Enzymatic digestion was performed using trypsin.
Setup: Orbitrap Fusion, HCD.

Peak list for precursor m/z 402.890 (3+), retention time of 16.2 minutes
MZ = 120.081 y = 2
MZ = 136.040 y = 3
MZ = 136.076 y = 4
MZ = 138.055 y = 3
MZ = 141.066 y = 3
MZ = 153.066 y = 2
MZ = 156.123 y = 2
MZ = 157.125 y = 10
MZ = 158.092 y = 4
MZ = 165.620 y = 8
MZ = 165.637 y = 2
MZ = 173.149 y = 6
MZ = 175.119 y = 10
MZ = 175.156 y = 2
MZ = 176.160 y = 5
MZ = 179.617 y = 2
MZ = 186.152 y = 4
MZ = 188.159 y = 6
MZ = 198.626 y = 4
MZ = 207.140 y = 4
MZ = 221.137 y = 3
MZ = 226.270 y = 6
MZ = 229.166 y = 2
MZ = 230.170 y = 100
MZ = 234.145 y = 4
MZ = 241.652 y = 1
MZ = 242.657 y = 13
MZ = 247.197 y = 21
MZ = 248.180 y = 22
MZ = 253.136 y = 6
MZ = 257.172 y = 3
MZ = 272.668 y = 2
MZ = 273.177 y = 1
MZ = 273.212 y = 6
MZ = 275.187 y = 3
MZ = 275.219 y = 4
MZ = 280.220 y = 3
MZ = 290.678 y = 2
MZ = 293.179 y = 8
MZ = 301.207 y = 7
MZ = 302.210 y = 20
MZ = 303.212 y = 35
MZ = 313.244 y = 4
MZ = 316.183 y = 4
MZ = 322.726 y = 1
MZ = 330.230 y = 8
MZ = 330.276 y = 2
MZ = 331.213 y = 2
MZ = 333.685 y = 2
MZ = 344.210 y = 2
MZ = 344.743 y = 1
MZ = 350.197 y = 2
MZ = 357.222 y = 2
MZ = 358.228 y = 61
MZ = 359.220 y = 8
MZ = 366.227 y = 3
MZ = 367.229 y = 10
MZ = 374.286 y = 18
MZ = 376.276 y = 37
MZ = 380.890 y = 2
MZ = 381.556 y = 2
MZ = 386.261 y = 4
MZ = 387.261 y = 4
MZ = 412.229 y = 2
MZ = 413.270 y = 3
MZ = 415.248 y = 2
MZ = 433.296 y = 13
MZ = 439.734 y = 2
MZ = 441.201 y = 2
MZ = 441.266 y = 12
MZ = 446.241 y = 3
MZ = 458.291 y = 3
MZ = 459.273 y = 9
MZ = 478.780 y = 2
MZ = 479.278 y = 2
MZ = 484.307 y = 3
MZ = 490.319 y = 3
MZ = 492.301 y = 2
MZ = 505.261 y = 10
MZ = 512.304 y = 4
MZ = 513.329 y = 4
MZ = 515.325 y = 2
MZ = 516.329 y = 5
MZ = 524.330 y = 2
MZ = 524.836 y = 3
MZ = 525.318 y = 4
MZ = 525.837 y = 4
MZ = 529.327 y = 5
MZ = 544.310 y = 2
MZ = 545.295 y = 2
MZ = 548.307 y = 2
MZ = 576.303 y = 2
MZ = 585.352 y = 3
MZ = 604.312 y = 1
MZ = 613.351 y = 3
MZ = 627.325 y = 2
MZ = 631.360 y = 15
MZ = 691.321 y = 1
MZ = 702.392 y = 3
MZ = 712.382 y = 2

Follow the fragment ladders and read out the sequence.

From precursor m/z 402.890 and charge 3+, the neutral mass comes to 1205.648 Da.

y series (read from the C-terminus; start 19.018, water plus a proton):
y1 376.276: +357.258 = K(+229.16)
y2 433.296: +57.020 = G
y3 516.329: +83.033 = T(-18.01)
y4 631.360: +115.031 = D
y5 702.392: +71.032 = A
Interval from the last y ion to the full peptide (MH+): 504.26 = maybe M(+15.99) + Q, after taking off the terminal +229.16; order not shown

b series, read from the N-terminus, beginning at a proton (1.007):
b1 358.228: +357.221 = Q with the terminal +229.16
b2 505.261: +147.033 = M(+15.99)
b3 576.303: +71.042 = A
b4 691.321: +115.018 = D
Subtracting water and the last b ion from MH+: 497.32 = a stretch of undetermined residues

Answer: the peptide is (+229.16)-QM(+15.99)ADT(-18.01)GK(+229.16), with calculated mass 1205.648 Da.

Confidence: 90%
Ions assigned: 230.17 = whole tag, 316.18 = y4²⁺, 330.23 = a1, 358.23 = b1, 376.28 = y1, 381.56 = precursor-CH4SO³⁺, 433.30 = y2, 441.27 = b2-CH4SO, 505.26 = b2, 512.30 = b3-CH4SO, 516.33 = y3, 548.31 = a3, 576.30 = b3, 613.35 = y4-H2O, 627.33 = b4-CH4SO, 631.36 = y4, 691.32 = b4, 702.39 = y5